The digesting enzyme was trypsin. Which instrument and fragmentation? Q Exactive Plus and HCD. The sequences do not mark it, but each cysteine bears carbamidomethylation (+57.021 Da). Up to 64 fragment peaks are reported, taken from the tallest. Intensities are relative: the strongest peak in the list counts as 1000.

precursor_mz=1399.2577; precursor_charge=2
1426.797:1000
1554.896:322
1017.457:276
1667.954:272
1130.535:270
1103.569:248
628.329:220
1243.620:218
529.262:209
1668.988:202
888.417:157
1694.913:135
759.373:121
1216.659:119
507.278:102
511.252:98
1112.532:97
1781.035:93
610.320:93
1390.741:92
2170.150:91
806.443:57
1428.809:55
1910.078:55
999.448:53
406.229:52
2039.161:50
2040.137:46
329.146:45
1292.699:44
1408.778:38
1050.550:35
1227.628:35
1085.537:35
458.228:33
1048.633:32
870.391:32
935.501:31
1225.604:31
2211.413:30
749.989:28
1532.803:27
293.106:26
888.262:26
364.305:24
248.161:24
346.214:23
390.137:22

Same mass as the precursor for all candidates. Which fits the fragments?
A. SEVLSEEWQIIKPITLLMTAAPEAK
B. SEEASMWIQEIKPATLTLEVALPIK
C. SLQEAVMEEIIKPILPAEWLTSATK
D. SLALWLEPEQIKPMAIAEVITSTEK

Result: C, SLQEAVMEEIIKPILPAEWLTSATK. Compare the matched b and y ions: 0 for A, 0 for B, 23 for C and 2 for D.

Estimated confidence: 99%
Annotated peaks: y2+ (248.161), int QEA (329.146), y4+ (406.229), b4+ (458.228), y5+ (507.278), b5-H2O+ (511.252), b5+ (529.262), b6-H2O+ (610.320), b6+ (628.329), b7+ (759.373), y7+ (806.443), b8-H2O+ (870.391), b8+ (888.417), y8+ (935.501), b9-H2O+ (999.448), b9+ (1017.457), y10+ (1103.569), b10-H2O+ (1112.532), b10+ (1130.535), y11+ (1216.659), b11-H2O+ (1225.604), b11+ (1243.620), precursor-NH3++ (1390.741), y13-H2O+ (1408.778), y13+ (1426.797), y14+ (1554.896), y15+ (1667.954), b15+ (1694.913), y16+ (1781.035), y17+ (1910.078), y18+ (2039.161), y19+ (2170.150)